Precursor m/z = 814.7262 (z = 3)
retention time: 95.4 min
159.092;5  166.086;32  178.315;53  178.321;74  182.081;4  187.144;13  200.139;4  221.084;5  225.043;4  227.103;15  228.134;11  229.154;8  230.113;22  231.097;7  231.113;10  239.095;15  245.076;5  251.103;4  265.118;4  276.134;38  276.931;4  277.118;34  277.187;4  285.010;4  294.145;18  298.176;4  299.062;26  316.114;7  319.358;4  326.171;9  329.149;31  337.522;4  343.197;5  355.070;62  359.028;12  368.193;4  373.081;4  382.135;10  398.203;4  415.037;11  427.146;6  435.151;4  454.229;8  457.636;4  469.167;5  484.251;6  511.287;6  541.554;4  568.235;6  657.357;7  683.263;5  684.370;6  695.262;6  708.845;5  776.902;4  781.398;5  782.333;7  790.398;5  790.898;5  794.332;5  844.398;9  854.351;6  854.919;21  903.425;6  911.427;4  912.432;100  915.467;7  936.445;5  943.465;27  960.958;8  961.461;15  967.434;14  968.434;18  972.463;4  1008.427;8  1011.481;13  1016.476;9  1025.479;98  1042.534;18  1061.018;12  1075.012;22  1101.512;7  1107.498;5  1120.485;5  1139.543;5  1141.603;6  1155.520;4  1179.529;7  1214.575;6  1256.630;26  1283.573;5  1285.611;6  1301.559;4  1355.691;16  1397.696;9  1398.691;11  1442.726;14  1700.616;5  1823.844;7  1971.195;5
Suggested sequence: RTPEVTC(+57.02)VVVDVSHEDPEVQF
Est. probability: 99%
Mods: carbamidomethylation on C7 | Molecular formula: C105H164N28O37S | Monoisotopic mass: 2441.1533 Da | Intensity explained: 46% | Bond coverage: 16 of 20 | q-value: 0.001 | Measured neutral mass: 2441.157 Da | Order not fixed by the main ion series: R1-E4, V5-T6
Explained peaks: y1 166.086 | y2 294.145 | y11 1301.559 | b4 484.251 | b6 684.370 | b7 844.398 | b8 943.465 | b9 1042.534 | b10 1141.603 | b11 1256.630 | b12 1355.691 | b13 1442.726 | b14 2+ 790.398 | b15 2+ 854.919 | b16 1823.844 | b16 2+ 912.432 | b17 2+ 960.958 | b18 2+ 1025.479 | b19 2+ 1075.012 | y2-H2O 276.134 | y2-NH3 277.118 | b14-H2O 2+ 781.398 | b16-H2O 2+ 903.425 | b18-H2O 2+ 1016.476 | a8 915.467 | PEV internal 326.171 | HED internal 382.135 | PEVQ internal 454.229 | SHED internal 469.167 | b14 2+ 13C 790.898 | b17 2+ 13C 961.461

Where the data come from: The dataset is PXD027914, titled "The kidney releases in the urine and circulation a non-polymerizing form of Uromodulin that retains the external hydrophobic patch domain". Sample from Homo sapiens. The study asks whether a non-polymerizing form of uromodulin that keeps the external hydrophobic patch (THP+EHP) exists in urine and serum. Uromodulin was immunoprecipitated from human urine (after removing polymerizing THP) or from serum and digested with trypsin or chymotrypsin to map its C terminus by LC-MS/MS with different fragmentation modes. Conditions of this sample: method: Orbitrap Fusion Lumos, chymotrypsin digest, EThcD. Peptides were produced with chymotrypsin as the protease. The data were collected using HCD fragmentation.